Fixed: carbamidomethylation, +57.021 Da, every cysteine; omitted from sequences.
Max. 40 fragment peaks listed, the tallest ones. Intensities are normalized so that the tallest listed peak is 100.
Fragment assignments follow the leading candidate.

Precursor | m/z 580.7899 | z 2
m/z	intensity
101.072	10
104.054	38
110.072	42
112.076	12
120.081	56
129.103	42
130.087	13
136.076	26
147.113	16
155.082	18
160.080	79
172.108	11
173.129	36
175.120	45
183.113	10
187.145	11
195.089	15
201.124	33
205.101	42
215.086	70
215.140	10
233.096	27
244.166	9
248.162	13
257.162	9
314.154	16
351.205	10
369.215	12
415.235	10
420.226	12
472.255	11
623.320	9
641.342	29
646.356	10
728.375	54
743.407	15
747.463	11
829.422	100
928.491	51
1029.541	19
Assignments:
ion	m/z
y1	175.120
y5	641.342
y6	728.375
y7	829.422
y8	928.491
y9	1029.541
b2	233.096
y2-NH3	257.162
y3-NH3	420.226
b2-H2O	215.086
b3-H2O	314.154
a2	205.101
int. TV-CO	173.129
int. TV-H2O	183.113
int. TV	201.124
immonium M	104.054
immonium F	120.081
immonium Y	136.076
Suggested sequence: MTVTSGFYVR (confident)
Modifications: none; Formula: C52H81N13O15S; Intensity explained: 63%; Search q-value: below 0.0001; Protein match: tRNA pseudouridine(55) synthase (NCU04153, Q1K7K6); Protein positions: 350-359; Neutral mass: 1159.565 Da; Residues whose order the peaks leave open: G6-V9

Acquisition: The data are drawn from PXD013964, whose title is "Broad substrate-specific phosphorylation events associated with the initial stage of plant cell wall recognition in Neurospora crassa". The sample was obtained from Neurospora crassa. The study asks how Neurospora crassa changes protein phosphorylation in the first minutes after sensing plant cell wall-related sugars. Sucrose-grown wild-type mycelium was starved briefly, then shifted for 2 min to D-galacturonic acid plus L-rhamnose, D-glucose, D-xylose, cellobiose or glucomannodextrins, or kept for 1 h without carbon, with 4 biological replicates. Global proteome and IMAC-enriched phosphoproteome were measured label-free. Recorded for this sample: strain: FGSC 2489; genotype: wild type; medium: Vogel's salts, pre-grown on 2% sucrose; treatment: D-xylose; dose: 2 mM; time: 2 minute. Digestion protease: trypsin. MS used: Q Exactive.